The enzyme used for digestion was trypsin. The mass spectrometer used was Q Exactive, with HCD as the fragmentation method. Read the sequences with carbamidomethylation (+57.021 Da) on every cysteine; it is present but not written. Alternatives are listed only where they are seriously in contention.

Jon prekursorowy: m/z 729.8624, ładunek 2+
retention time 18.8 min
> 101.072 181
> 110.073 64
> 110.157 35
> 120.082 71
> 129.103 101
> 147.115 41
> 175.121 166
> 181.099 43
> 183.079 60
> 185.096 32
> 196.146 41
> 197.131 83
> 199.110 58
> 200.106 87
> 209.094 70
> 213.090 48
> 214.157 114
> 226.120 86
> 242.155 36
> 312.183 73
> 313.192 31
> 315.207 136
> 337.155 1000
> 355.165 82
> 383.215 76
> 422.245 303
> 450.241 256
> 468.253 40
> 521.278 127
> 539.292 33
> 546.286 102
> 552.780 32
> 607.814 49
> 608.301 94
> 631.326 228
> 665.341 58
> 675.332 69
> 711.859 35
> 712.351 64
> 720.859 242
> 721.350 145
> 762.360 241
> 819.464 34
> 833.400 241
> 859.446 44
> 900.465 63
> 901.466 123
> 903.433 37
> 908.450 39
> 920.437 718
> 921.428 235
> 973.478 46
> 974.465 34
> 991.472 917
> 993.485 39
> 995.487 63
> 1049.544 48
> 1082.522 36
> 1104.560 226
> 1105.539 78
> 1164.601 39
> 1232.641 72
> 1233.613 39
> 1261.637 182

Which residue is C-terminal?
Arginine [R].

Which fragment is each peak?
[(175.121, "y1 +R"), (312.183, "y2 +H"), (383.215, "y3 +A"), (546.286, "y4 +Y"), (675.332, "y5 +E"), (762.360, "y6 +S"), (833.400, "y7 +A"), (920.437, "y8 +S"), (991.472, "y9 +A"), (1104.560, "y10 +I"), (552.780, "y10^2+"), (665.341, "y12^2+ +PQ"), (355.165, "b3 +EPQ"), (468.253, "b4 +I"), (539.292, "b5 +A"), (607.814, "y11-H2O^2+"), (209.094, "b2-H2O"), (337.155, "b3-H2O"), (450.241, "b4-H2O"), (521.278, "b5-H2O"), (199.110, "a2"), (720.859, "precursor-H2O^2+"), (721.350, "precursor-NH3^2+"), (214.157, "internal-QI-CO"), (226.120, "internal-PQ"), (242.155, "internal-QI"), (313.192, "internal-QIA"), (101.072, "Imm-Q"), (110.073, "Imm-H")]

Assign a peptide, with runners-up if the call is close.
EPQIASASEYAHR (prob. 99%)

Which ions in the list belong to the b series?
b3, b4 and b5.

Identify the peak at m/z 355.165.
The identity of the m/z 355.165 peak is b3: the first 3 residues (EPQ), charge 1+.